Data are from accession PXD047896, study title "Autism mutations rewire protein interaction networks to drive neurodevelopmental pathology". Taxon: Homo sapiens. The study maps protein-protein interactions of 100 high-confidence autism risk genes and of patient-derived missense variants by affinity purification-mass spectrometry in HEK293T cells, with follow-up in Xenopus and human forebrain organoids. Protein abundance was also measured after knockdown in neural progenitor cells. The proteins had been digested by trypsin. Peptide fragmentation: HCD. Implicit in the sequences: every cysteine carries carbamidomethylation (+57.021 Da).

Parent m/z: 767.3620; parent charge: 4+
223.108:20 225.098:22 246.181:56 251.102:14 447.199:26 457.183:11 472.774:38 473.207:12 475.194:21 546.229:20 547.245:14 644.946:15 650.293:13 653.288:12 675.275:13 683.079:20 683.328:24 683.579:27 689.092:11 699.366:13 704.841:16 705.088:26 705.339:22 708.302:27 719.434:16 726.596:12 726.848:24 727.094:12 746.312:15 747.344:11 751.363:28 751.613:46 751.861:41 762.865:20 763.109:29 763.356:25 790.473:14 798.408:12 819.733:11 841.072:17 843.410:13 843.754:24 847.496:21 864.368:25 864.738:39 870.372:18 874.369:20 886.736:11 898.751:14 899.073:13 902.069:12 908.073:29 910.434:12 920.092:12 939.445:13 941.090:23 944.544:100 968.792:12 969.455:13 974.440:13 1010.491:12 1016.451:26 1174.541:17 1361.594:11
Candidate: no peptide assigned
Neutral mass: 3065.419 Da